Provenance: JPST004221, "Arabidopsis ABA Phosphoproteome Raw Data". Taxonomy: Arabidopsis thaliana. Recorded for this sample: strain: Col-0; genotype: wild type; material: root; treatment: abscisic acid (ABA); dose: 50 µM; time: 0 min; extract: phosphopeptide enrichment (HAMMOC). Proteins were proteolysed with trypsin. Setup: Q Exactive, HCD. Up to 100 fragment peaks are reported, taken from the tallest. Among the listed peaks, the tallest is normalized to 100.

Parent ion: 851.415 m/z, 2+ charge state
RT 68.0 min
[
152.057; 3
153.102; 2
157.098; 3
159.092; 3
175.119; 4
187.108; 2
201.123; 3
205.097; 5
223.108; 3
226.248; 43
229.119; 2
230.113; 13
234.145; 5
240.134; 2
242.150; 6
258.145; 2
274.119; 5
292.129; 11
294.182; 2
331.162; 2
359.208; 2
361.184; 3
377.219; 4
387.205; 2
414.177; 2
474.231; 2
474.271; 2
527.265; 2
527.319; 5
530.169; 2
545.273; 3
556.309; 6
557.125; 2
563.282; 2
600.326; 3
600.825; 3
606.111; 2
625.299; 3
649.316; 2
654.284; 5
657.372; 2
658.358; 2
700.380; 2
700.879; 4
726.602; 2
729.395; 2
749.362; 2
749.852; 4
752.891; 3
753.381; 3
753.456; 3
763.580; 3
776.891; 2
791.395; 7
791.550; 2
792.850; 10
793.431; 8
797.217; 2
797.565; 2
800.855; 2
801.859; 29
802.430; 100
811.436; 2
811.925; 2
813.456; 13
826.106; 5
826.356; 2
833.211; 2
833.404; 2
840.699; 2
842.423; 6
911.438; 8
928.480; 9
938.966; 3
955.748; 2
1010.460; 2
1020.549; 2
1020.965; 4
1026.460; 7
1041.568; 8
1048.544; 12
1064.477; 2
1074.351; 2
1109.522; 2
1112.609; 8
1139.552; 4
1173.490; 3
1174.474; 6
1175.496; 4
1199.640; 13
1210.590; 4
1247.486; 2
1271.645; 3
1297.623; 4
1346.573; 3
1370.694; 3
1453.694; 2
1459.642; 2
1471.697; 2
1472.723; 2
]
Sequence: FGSLSALDTRPGS[Phospho]VSK
Reliability: 95%
Elemental formula: C70H117N20O27P
Calculated mass: 1700.8135 Da
Intensity explained: 53%
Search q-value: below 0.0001
Neutral mass: 1700.815 Da
Order not fixed by the main ion series: F1-G2, T9-R10, P11-V14, S15-K16
Fragment matches: 187.11 (int VS), 201.12 (int SL), 205.10 (b2), 229.12 (int LD), 234.15 (y2), 240.13 (int GSL-H2O), 258.15 (int GSL), 274.12 (b3-H2O), 292.13 (b3), 387.21 (b4-H2O), 474.23 (b5-H2O), 545.27 (b6-H2O), 556.31 (y6-H3PO4), 563.28 (b6), 600.33 (y12-H3PO4²⁺), 600.83 (y12-H3PO4²⁺ 13C), 649.32 (y12²⁺), 654.28 (y6), 658.36 (b7-H2O), 700.38 (y14-H3PO4²⁺), 749.36 (y14²⁺), 791.40 (b8), 802.43 (prec-H3PO4²⁺), 813.46 (y8-H3PO4), 842.42 (prec-H2O²⁺), 911.44 (y8), 928.48 (y9-H3PO4), 1020.55 (a10), 1026.46 (y9), 1041.57 (y10-H3PO4), 1048.54 (b10), 1112.61 (y11-H3PO4), 1139.55 (y10), 1199.64 (y12-H3PO4), 1210.59 (y11), 1271.65 (b13-H3PO4), 1297.62 (y12), 1370.69 (b14-H3PO4)